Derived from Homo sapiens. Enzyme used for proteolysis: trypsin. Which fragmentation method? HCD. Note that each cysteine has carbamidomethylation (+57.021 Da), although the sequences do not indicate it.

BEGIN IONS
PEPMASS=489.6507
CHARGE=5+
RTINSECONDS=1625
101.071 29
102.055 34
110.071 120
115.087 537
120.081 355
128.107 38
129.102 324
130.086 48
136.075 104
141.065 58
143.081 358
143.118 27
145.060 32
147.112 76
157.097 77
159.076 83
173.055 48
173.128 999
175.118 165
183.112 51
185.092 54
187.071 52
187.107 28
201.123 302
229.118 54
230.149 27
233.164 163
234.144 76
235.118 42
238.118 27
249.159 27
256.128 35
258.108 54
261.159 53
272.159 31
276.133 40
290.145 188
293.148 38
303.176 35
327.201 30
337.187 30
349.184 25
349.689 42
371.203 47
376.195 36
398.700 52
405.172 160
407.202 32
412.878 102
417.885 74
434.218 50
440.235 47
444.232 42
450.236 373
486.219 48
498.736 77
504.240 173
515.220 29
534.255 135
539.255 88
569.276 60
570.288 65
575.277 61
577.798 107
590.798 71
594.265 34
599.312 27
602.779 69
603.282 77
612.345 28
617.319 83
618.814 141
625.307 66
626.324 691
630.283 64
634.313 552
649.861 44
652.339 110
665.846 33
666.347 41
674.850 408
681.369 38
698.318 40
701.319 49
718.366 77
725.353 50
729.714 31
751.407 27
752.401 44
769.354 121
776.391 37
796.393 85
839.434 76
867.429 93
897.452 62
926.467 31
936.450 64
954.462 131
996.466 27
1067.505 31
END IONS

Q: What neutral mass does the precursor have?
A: A neutral mass of 2443.217 Da follows from (m/z − 1.00728) × 5.

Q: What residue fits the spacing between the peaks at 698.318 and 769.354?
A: Peak-to-peak difference 71.036; matches alanine (A), residue mass 71.037.

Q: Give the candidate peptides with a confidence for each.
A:
* AADGGERPLAASPPGTVKAEEHQR: high

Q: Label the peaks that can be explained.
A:
626.324 → y11++
115.087 → a2
674.850 → y12++
450.236 → y12+++
143.081 → b2
175.118 → y1
769.354 → y6
110.071 → immonium H
577.798 → y10++
867.429 → b9
617.319 → y11-H2O++
718.366 → y13++
839.434 → a9
417.885 → y11+++
897.452 → y7
569.276 → y4
258.108 → b3
434.218 → b9++
440.235 → y3
666.347 → y12-H2O++ isotope
276.133 → y4-H2O++
698.318 → y5
256.128 → internal ASP
303.176 → y2
102.055 → immonium E
665.846 → y12-H2O++
729.714 → y21+++
101.071 → immonium Q
238.118 → internal ASP-H2O

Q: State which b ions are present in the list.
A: b2, b3 and b9.

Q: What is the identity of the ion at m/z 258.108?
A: m/z 258.108 represents b3, namely the first 3 residues (AAD), charge 1+.